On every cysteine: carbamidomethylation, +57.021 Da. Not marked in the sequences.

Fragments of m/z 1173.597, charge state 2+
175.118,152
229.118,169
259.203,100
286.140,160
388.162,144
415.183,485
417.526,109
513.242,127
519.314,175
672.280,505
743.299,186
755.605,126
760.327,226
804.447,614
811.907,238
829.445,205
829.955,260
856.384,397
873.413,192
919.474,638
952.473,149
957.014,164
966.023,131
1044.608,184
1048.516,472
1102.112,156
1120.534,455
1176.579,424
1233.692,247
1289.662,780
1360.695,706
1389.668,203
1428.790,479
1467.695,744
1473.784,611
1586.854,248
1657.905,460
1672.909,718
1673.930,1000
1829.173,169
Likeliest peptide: NLCTEAALLALQEN[Deamidated]GLDATTVK
Match probability: 0.99
Modifications: deamidation on N14; Chemical formula: C99H168N26O37S; From protein: ATPase family gene 2 protein homolog B (AFG2B, Q9BVQ7); Protein's organism: Homo sapiens; Neutral mass: 2345.179 Da
Fragment annotation: 1289.66 = y12; 1360.70 = y13; 919.47 = y9; 804.45 = y8; 1473.78 = y14; 415.18 = int(EN[Deamidated]GL); 1048.52 = y10; 1657.91 = y16; 1176.58 = y11; 856.38 = b8-NH3; 1586.85 = y15; 760.33 = b7; 829.45 = y16 2+; 873.41 = b8; 743.30 = b7-NH3; 519.31 = y5; 229.12 = int(LD); 286.14 = int(N[Deamidated]GL); 388.16 = b3

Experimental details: Derived from Homo sapiens. Conditions of this sample: run type: fraction series; strain: MHCC97H; material: cells; health: hepatocellular carcinoma; method: Q Exactive, data-dependent LC-MS/MS; fraction: fraction 4. These are HCD spectra.